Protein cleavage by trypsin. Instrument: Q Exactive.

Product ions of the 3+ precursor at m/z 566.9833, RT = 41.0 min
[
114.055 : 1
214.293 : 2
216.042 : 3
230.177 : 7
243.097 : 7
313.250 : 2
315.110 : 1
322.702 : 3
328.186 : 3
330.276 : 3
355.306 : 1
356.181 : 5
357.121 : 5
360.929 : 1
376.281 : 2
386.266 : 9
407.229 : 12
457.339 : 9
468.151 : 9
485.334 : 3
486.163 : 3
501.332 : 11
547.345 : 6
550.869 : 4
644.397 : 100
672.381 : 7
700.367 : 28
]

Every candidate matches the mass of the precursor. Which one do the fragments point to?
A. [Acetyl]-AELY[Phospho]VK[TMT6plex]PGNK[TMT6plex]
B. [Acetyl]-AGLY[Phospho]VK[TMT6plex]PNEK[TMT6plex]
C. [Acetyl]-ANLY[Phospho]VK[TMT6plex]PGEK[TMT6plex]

Answer: A ([Acetyl]-AELY[Phospho]VK[TMT6plex]PGNK[TMT6plex]).

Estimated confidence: confident
Assignments:
m/z 644.397: y4
m/z 700.367: internal Y[Phospho]VK[TMT6plex]
m/z 501.332: y5++
m/z 457.339: internal VK[TMT6plex]
m/z 243.097: b2
m/z 672.381: y7++
m/z 547.345: y3
m/z 357.121: internal LY[Phospho]
m/z 356.181: b3
m/z 550.869: y6++
m/z 322.702: y4++
m/z 328.186: a3
m/z 216.042: imm(Y(ph))
m/z 486.163: internal ELY[Phospho]
m/z 376.281: y1
m/z 114.055: b1